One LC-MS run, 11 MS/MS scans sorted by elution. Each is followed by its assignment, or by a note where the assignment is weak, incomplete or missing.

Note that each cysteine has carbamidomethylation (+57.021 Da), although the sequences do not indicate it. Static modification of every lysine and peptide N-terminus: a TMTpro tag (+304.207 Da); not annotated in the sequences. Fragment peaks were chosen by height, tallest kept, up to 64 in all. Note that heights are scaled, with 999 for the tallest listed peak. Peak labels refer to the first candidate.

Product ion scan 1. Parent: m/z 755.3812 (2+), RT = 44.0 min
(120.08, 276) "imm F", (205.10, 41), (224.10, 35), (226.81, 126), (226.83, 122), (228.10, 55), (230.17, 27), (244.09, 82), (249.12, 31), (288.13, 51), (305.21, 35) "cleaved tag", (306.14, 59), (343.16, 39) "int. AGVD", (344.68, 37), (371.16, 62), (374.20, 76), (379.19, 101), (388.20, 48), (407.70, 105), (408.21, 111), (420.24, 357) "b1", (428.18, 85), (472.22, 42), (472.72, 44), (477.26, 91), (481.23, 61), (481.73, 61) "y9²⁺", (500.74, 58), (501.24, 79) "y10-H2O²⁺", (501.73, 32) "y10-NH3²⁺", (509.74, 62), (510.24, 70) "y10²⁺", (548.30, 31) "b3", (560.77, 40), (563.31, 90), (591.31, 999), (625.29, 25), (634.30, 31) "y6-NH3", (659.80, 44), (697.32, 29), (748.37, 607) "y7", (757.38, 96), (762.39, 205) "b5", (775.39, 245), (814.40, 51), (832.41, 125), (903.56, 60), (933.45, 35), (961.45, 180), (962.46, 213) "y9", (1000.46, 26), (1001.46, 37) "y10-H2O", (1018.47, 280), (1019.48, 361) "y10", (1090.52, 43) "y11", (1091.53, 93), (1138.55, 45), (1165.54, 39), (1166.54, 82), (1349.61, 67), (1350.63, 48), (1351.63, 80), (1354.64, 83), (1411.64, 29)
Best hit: DAGVDPQGSGFR (75%)

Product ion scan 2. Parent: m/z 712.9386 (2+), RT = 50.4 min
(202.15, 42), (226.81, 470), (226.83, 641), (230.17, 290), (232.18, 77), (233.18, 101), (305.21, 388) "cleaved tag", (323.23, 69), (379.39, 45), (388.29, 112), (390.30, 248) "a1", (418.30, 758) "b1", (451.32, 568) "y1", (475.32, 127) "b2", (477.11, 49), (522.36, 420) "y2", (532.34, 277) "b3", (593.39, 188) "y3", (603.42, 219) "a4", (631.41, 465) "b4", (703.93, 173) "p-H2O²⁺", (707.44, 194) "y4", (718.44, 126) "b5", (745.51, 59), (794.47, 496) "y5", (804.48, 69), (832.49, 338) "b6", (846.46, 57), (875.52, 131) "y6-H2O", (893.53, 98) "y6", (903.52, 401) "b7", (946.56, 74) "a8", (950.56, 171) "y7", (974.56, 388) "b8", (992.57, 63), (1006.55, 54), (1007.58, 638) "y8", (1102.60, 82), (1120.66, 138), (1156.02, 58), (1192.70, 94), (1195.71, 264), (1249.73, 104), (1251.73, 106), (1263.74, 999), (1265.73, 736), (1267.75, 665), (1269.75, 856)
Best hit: LGGVSNAAK (99%)
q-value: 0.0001 | From protein: Transcriptional regulator, LysR family (Bd3621, Q6MHC9)

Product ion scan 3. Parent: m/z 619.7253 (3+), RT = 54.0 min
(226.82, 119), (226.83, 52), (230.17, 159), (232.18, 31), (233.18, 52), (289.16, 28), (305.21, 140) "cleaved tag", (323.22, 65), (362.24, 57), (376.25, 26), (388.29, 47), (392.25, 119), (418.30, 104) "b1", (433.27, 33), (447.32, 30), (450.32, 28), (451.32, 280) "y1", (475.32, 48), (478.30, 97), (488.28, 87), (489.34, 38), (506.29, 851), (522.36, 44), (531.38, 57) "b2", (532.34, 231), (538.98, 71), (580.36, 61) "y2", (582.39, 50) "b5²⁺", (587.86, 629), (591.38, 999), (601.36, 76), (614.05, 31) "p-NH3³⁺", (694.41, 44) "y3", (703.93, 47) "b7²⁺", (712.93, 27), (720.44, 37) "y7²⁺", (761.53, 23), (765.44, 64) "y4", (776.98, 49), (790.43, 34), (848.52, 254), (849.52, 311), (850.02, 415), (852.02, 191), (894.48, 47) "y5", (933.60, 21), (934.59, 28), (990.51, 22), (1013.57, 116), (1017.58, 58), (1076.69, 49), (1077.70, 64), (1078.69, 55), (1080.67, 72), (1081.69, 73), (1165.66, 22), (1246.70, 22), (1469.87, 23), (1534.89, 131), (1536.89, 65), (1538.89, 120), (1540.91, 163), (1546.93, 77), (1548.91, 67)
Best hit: LIKEANEK (45%); else IIKEANEK (45%)
Leucine and isoleucine cannot be told apart here.

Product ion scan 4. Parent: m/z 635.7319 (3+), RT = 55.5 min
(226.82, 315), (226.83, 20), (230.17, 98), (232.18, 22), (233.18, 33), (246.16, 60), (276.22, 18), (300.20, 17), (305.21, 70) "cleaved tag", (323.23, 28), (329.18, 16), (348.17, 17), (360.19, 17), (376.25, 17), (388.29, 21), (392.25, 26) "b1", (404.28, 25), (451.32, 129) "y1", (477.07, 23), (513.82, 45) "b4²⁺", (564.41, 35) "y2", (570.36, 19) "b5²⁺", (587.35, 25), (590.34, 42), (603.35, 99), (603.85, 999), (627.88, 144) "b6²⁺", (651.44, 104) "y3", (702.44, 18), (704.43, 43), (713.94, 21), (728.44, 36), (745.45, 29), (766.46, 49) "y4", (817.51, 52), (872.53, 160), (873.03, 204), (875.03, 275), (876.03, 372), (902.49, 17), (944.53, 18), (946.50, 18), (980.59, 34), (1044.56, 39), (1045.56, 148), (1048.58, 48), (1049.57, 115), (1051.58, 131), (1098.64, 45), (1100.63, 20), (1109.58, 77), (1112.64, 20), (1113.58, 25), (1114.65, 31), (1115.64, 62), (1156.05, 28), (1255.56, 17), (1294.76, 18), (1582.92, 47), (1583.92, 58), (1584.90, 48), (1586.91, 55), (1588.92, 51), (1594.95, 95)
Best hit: STTKLDSIK (90%)
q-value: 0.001 | From protein: Phenylalanine--tRNA ligase alpha subunit (pheS, Q6MMJ2)

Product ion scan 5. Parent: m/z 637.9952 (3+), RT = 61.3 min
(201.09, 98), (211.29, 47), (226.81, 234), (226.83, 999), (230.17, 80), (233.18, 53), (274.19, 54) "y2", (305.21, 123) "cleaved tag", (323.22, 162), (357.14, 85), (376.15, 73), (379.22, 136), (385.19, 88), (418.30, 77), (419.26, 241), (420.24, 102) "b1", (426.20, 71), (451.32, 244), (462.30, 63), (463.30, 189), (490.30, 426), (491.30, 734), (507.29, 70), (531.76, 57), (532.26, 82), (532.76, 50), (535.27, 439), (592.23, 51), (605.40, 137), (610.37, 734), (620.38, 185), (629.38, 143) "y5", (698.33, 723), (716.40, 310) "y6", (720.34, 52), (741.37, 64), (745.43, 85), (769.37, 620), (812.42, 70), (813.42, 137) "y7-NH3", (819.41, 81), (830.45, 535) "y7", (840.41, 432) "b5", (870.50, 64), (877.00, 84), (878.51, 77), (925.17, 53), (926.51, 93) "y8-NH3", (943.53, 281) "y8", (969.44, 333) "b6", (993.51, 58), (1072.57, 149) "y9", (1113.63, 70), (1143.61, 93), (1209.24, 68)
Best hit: DSFADELNSNQLVR (70%); else DSFDAELNSNQLVR (30%)
These differ by one swap of neighbours.

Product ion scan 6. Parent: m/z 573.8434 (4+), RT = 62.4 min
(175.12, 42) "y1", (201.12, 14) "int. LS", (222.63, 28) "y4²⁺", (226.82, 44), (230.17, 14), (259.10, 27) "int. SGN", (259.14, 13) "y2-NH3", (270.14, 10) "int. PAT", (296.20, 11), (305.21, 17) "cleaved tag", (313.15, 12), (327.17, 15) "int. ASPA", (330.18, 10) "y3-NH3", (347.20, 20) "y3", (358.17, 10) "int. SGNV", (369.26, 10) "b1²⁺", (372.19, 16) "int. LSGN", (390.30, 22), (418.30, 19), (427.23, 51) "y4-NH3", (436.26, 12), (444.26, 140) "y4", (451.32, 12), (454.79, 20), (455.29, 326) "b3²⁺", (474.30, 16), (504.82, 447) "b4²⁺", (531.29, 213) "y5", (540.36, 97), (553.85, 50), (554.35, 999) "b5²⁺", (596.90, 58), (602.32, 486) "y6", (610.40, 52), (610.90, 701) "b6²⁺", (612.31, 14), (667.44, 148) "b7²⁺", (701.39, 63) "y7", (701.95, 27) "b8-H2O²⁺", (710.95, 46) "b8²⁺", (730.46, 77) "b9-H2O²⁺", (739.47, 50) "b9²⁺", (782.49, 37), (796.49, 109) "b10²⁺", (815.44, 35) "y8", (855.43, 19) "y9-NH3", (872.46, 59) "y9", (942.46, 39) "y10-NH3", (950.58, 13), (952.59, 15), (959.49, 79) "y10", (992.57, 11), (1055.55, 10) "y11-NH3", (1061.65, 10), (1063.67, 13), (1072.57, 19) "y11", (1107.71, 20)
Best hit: KGDVVILSGNVASPATR (99%)
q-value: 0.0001 | From protein: Molybdopterin oxidoreductase, iron-sulfur binding subunit (hmoA, Q6MML9)

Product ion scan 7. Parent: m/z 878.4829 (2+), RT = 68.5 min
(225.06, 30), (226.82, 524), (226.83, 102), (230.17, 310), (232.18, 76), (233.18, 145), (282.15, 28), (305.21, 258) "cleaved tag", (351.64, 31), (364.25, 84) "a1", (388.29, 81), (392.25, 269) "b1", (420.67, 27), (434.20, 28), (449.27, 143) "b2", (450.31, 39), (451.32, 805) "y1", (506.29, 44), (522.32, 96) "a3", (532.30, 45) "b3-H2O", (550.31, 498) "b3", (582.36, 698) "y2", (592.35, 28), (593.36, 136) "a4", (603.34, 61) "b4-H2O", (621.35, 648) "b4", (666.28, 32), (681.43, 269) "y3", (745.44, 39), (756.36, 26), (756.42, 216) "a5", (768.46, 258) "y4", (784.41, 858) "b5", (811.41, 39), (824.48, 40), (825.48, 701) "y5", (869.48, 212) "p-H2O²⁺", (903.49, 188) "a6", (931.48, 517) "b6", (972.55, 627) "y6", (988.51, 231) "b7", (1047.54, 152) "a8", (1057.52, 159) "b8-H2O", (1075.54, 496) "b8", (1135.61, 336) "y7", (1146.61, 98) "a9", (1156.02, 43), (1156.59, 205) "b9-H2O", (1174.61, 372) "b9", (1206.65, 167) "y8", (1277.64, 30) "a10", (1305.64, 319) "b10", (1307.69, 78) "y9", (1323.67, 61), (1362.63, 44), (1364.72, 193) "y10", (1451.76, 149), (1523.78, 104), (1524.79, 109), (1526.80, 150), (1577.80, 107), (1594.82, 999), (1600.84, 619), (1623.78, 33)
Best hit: SGTAYFGSVMK (99%)
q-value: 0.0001 | From protein: N-acetyltransferase domain-containing protein (Bd2465, Q6MKD4)

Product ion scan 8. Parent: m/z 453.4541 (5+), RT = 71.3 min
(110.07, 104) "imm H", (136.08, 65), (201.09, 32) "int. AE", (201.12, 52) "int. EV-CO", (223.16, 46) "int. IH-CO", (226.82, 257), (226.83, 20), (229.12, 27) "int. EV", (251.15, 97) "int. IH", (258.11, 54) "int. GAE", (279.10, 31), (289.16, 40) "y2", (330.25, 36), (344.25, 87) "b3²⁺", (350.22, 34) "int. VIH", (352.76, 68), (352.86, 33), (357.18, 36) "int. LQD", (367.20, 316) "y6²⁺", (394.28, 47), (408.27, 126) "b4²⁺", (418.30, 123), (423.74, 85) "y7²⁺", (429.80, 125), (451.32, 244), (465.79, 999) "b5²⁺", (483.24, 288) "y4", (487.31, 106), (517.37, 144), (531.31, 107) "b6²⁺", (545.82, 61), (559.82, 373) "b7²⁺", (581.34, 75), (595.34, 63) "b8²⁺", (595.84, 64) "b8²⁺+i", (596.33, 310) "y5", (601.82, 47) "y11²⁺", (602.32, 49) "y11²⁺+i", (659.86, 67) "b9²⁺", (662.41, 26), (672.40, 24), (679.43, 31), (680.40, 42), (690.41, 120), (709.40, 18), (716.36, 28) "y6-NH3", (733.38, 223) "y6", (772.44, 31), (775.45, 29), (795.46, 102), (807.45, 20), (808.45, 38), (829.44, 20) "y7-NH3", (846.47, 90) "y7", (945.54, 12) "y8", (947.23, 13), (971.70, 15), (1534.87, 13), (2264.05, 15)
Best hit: RILQDMGAEVIHLGHNR (99%)
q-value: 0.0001 | From protein: Fused isobutyryl-CoA mutase (icmF, Q6MLZ8)

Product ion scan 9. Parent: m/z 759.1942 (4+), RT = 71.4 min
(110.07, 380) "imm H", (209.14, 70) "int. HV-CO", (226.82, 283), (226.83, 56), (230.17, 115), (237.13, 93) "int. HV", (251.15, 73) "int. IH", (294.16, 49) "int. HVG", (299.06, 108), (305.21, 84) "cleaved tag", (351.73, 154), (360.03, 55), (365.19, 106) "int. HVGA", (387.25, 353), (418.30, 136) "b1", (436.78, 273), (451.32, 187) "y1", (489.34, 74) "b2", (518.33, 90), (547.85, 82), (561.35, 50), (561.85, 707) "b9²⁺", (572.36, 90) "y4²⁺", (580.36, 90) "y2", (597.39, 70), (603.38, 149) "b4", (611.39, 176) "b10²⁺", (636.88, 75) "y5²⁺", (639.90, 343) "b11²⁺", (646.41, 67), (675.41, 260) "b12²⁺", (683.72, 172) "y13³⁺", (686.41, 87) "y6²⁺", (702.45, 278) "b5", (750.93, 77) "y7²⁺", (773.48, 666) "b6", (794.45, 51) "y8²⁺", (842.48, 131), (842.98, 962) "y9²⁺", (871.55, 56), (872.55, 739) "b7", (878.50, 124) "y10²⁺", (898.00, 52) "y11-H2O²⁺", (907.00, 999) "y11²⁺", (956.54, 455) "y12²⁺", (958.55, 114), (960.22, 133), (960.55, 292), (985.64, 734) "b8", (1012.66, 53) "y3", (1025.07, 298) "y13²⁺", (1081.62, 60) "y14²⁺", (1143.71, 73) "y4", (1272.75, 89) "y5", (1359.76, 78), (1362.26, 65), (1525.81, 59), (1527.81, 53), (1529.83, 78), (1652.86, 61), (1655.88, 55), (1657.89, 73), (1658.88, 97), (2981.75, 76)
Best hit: LAGGVAVIHVGAPSEVEMKEK (99%)
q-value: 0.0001 | From protein: Chaperonin GroEL (groEL, Q6MRI1)

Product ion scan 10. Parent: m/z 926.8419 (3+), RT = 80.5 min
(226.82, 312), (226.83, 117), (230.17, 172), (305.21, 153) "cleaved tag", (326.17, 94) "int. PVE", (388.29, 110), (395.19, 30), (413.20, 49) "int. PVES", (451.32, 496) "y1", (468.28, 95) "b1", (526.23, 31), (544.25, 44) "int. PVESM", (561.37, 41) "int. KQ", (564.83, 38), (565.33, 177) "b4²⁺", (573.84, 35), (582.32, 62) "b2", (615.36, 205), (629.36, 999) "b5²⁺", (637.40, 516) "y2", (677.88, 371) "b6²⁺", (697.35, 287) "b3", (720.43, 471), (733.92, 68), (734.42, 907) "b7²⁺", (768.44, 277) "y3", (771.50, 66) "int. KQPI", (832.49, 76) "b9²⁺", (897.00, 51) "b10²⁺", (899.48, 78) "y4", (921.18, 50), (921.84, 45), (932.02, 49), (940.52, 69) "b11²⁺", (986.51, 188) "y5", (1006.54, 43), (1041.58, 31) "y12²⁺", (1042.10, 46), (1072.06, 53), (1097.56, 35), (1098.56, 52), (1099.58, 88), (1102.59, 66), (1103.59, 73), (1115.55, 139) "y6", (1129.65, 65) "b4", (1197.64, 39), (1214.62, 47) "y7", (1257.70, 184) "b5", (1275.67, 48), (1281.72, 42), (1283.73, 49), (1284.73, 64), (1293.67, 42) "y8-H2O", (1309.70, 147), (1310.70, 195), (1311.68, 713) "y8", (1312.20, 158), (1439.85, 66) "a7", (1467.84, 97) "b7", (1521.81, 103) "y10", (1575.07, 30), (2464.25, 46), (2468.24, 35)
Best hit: YNDKQPIPVESMMWK (99%)
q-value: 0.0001 | From protein: (DCTP deaminase), deoxycytidine triphosphate deaminase (dcd, Q6MKH9)

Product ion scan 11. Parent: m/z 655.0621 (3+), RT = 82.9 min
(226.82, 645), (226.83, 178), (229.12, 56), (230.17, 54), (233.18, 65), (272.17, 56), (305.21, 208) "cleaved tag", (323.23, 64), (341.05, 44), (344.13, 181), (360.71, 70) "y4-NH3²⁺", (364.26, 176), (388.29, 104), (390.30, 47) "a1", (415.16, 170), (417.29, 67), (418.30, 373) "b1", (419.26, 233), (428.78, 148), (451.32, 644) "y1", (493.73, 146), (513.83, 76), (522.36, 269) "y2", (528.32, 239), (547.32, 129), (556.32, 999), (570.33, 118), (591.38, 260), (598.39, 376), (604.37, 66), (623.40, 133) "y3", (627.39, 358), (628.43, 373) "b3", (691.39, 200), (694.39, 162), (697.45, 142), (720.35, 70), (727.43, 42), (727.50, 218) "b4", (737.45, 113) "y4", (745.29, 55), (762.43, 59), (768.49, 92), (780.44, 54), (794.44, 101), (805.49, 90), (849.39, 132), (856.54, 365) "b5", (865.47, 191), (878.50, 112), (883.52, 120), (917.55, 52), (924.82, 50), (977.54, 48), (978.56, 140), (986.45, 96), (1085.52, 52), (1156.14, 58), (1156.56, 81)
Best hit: LPLVELGAENTAK (99%)
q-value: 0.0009 | From protein: 4-hydroxy-tetrahydrodipicolinate synthase (dapA, Q6MRM9)

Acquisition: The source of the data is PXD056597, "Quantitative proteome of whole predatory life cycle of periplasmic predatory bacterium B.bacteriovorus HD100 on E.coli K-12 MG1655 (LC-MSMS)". Material from Bdellovibrio bacteriovorus HD100 was analysed. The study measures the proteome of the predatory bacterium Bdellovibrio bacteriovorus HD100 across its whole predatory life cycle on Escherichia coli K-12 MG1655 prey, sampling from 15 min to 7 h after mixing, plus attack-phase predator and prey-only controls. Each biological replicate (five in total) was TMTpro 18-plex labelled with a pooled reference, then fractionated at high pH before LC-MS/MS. Sample details: strain: HD100 and K-12 MG1655; material: cell pellet; genotype: wild type; medium: Ca/HEPES buffer. Proteins were subjected to digestion with trypsin. The spectra were recorded on Orbitrap Fusion Lumos.